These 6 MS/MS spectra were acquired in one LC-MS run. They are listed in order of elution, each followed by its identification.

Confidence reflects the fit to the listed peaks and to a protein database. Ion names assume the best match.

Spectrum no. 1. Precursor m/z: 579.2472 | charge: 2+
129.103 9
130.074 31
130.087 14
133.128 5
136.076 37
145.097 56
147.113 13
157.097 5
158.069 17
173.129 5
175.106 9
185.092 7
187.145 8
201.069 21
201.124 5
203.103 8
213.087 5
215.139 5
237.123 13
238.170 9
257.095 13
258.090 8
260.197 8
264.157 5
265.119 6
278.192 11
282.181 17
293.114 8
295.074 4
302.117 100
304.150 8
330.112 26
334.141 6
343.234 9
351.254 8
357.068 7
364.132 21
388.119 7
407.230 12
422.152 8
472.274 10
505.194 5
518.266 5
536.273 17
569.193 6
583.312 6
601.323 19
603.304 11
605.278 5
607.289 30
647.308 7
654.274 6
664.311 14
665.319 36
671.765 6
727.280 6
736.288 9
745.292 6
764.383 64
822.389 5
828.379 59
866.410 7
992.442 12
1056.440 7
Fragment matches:
* 129.103 = y1-H2O
* 130.087 = y1-NH3
* 136.076 = Y immonium
* 147.113 = y1
* 260.197 = y2
* 302.117 = a2
* 330.112 = b2
* 343.234 = y3-CH4SO
* 407.230 = y3
* 472.274 = y4-CH4SO
* 518.266 = y4-H2O
* 536.273 = y4
* 569.193 = internal YEEM[+15.9949]
* 601.323 = y5-CH4SO
* 647.308 = y5-H2O
* 665.319 = y5
* 764.383 = y6-CH4SO
* 828.379 = y6
* 992.442 = y7-CH4SO
* 1056.440 = y7
Candidate: TC[+125.0477]YEEM[+15.9949]LK (very likely, 90%)
Measured neutral mass: 1156.480 Da

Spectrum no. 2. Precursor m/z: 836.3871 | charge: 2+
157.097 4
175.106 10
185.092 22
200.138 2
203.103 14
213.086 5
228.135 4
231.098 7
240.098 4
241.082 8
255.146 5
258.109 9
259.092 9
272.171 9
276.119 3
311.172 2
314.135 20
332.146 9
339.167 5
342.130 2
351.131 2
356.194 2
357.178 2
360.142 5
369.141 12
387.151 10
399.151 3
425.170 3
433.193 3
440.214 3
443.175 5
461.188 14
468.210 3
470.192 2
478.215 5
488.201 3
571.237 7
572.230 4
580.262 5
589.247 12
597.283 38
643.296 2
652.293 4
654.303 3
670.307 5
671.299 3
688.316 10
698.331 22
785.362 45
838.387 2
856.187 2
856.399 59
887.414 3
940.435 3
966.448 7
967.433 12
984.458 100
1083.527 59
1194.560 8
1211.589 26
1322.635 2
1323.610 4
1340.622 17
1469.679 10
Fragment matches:
* 175.106 = a2
* 185.092 = b2-H2O
* 200.138 = internal QV-CO
* 203.103 = b2
* 213.086 = internal TE-H2O
* 228.135 = internal QV
* 231.098 = internal TE
* 240.098 = internal EQ-H2O
* 241.082 = internal EE-H2O
* 255.146 = y2-NH3
* 258.109 = internal EQ
* 259.092 = internal EE
* 272.171 = y2
* 314.135 = b3-H2O
* 332.146 = b3
* 339.167 = internal EQV-H2O
* 342.130 = internal TEE-H2O
* 356.194 = internal QVQ
* 357.178 = internal EQV
* 360.142 = internal TEE
* 369.141 = internal EEQ-H2O
* 387.151 = internal EEQ
* 433.193 = a4
* 443.175 = b4-H2O
* 461.188 = b4
* 488.201 = internal TEEQ
* 571.237 = b5-H2O
* 580.262 = y4-NH3
* 589.247 = b5
* 597.283 = y4
* 670.307 = b6-H2O
* 688.316 = b6
* 698.331 = y5
* 785.362 = y6
* 838.387 = y7-H2O
* 856.399 = y7
* 887.414 = b8
* 966.448 = y8-H2O
* 967.433 = y8-NH3
* 984.458 = y8
* 1083.527 = y9
* 1194.560 = y10-NH3
* 1211.589 = y10
* 1323.610 = y11-NH3
* 1340.622 = y11
* 1469.679 = y12
Candidate: TTEEQVQASTPC[+125.0477]PR (very likely, 90%)
Measured neutral mass: 1670.760 Da

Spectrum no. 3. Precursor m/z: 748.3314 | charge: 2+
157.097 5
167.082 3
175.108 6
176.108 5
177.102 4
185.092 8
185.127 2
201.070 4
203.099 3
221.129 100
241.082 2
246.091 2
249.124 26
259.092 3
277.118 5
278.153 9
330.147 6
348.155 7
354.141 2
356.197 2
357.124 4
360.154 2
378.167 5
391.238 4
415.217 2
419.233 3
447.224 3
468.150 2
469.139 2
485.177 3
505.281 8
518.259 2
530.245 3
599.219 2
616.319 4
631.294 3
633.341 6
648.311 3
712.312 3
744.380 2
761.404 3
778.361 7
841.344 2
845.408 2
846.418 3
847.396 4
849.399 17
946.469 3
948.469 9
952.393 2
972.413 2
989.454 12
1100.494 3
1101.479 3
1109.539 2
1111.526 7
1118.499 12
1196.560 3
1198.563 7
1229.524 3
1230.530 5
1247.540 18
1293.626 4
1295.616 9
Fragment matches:
* 221.129 = a2
* 241.082 = internal EE-H2O
* 249.124 = b2
* 259.092 = internal EE
* 277.118 = internal FE
* 278.153 = y2
* 357.124 = internal C[+125.0477]Q
* 360.154 = b3-H2O
* 378.167 = b3
* 391.238 = y3
* 505.281 = y4
* 616.319 = y5-NH3
* 633.341 = y5
* 761.404 = y6
* 989.454 = y7
* 1100.494 = y8-H2O
* 1101.479 = y8-NH3
* 1118.499 = y8
* 1229.524 = y9-H2O
* 1230.530 = y9-H2O 13C
* 1247.540 = y9
Candidate: TFEEC[+125.0477]QQNLMK (very likely, 90%)
Measured neutral mass: 1494.648 Da

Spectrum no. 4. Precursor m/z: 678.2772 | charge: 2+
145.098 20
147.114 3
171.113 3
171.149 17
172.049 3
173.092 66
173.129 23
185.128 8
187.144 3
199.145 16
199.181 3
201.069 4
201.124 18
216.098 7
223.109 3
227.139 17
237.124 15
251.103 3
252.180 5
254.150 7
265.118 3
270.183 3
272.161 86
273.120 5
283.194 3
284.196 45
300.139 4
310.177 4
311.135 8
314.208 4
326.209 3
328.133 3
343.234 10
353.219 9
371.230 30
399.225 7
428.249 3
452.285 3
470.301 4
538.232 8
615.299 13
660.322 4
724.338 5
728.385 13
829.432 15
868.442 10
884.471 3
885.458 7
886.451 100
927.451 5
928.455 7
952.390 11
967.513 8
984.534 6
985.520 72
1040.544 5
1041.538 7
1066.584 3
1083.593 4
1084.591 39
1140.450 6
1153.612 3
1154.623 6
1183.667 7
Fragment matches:
* 147.114 = y1
* 216.098 = b2
* 273.120 = b3
* 310.177 = y2
* 538.232 = y3
* 724.338 = y5
* 952.390 = y6
* 1140.450 = y8
Candidate: TNGMC[+125.0477]SVC[+125.0477]YK (very likely, 90%)
Measured neutral mass: 1354.540 Da

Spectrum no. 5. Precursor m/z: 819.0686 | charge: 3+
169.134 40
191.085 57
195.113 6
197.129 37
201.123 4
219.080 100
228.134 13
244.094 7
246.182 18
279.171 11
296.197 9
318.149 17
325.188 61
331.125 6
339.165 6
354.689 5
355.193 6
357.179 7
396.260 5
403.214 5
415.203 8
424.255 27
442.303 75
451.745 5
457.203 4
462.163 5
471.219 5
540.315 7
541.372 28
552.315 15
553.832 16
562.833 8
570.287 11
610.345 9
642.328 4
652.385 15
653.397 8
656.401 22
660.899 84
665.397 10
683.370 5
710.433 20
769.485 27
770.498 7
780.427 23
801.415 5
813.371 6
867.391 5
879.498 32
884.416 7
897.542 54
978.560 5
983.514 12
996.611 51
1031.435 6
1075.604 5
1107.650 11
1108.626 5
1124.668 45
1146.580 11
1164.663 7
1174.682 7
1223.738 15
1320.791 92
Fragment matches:
* 201.123 = a2
* 279.171 = y2
* 339.165 = b3-H2O
* 357.179 = b3
* 471.219 = b4
* 570.287 = b5
* 813.371 = b7
* 867.391 = b8-NH3
* 884.416 = b8
* 1031.435 = b9
Candidate: LDQNVNEAM(ox)PSLK(gg)ITNDYIF (very likely, 90%)
PTMs: oxidation on M9 and a diglycine remnant of ubiquitin on K13; Formula: C107H167N27O37S; Precursor mass error: +4.2 ppm; Measured neutral mass: 2454.184 Da
Probable second peptide in the scan: SMVPVQVQLDVPVVK (2+, m/z 819.47): b2 219.080, y2 246.182, b3 318.149, b4 415.203, y4 442.303, y5 541.372, b6 642.328, y6 656.401, y7 769.485, y8 897.542, y9 996.611, y10 1124.668, y11 1223.738, y12 1320.791

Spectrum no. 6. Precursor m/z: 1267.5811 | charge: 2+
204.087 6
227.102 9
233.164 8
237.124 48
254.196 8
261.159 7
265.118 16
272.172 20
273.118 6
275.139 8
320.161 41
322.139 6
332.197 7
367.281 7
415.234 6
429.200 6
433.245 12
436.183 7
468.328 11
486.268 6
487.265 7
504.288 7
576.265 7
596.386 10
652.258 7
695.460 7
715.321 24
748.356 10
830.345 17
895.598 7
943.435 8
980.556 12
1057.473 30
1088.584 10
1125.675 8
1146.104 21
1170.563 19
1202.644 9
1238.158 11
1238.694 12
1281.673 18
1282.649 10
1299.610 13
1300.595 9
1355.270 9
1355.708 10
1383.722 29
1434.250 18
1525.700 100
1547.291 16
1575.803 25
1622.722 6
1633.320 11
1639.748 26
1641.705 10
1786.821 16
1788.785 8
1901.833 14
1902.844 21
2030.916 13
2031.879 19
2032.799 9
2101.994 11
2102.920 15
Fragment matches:
* 227.102 = internal PE
* 233.164 = internal FL-CO
* 261.159 = internal FL
* 272.172 = y2
* 320.161 = b3
* 332.197 = internal AFL
* 415.234 = b4-H2O
* 429.200 = internal LAED
* 433.245 = b4
* 486.268 = b5-H2O
* 487.265 = y4
* 504.288 = b5
* 715.321 = y5
* 748.356 = b7
* 830.345 = y6
* 943.435 = y7
* 1057.473 = y8
* 1170.563 = y9
* 1299.610 = y10
* 1525.700 = y12
* 1622.722 = y13-NH3
* 1639.748 = y13
* 1786.821 = y14
* 1901.833 = y15
* 1902.844 = y15 13C
* 2030.916 = y16
Candidate: TAFLAEDFNPEEINLDC[+125.0477]TNPR (very likely, 90%)
Measured neutral mass: 2533.148 Da

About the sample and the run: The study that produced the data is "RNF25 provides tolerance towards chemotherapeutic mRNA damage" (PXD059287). Sample species: Homo sapiens. SILAC HAP1 lysates (RIPA, 500 mM NaCl, sonication) pooled 1:1:1, acetone precipitated, trypsin digested; diGly antibody or TiO2 enrichment, SCX fractionation, StageTips; nanoLC C18 55 cm, DDA top15 HCD on Orbitrap. The sample: strain: HAP1; material: cells; dose: 5 µM; time: 4 hours; extract: diGly (ubiquitin remnant) peptide enrichment. The protease used was trypsin. For these measurements the instrument was Q Exactive Plus and fragmentation was done by HCD.